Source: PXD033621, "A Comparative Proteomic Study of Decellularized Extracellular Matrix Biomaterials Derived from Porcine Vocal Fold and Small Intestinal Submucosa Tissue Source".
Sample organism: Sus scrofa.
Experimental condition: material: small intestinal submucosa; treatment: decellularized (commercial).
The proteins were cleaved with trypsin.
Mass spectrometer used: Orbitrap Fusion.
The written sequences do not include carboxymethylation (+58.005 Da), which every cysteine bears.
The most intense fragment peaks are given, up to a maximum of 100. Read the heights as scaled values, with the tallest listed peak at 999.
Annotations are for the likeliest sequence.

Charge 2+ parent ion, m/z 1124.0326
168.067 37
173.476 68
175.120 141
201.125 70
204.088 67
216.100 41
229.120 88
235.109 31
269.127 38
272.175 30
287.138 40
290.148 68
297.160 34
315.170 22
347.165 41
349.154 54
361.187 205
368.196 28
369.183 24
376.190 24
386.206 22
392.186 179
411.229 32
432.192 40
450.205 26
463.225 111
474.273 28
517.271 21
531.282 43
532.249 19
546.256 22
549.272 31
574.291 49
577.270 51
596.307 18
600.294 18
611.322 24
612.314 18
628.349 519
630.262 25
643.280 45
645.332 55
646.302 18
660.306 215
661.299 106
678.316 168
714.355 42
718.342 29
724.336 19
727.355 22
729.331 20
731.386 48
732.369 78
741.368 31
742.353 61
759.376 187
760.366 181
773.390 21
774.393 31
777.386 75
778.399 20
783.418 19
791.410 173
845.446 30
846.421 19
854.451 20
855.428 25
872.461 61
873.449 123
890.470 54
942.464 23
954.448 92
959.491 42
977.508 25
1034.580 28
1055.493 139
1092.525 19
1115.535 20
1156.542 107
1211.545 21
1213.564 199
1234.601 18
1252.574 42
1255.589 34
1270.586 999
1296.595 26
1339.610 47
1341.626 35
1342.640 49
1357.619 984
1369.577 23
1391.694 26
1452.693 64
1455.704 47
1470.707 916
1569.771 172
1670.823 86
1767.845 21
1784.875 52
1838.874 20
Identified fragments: y1 175.120, a2 201.125, NT internal 216.100, b2 229.120, YA internal 235.109, ANT-H2O internal 269.127, ANT internal 287.138, y2 290.148, NTV-H2O internal 297.160, NTV internal 315.170, YAN internal 349.154, y3 361.187, ANTV internal 386.206, b3 392.186, YANT internal 450.205, b4 463.225, y4 474.273, a5 549.272, b5 577.270, y6-NH3 611.322, y6 628.349, b6-H2O 660.306, b6 678.316, b7-H2O 759.376, b7-NH3 760.366, y7-NH3 774.393, b7 777.386, y7 791.410, b8-H2O 872.461, b8-NH3 873.449, b8 890.470, y8 954.448, b9-H2O 959.491, b9 977.508, y9 1055.493, p-NH3²⁺ 1115.535, y10 1156.542, y11 1213.564, y12-H2O 1252.574, y12 1270.586, y13-H2O 1339.610, y13 1357.619, y14-H2O 1452.693, y14 1470.707, y15 1569.771, y16 1670.823, y17-NH3 1767.845, y17 1784.875, y18-NH3 1838.874
Possible sequences:
#1 DLYANTVLSGGTTM[+31.9898]YPGIADR (high)
Modified residues: dioxidation on M14; Precursor error: -0.8 ppm; Intensity explained: 81%; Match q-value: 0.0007; Neutral mass: 2246.051 Da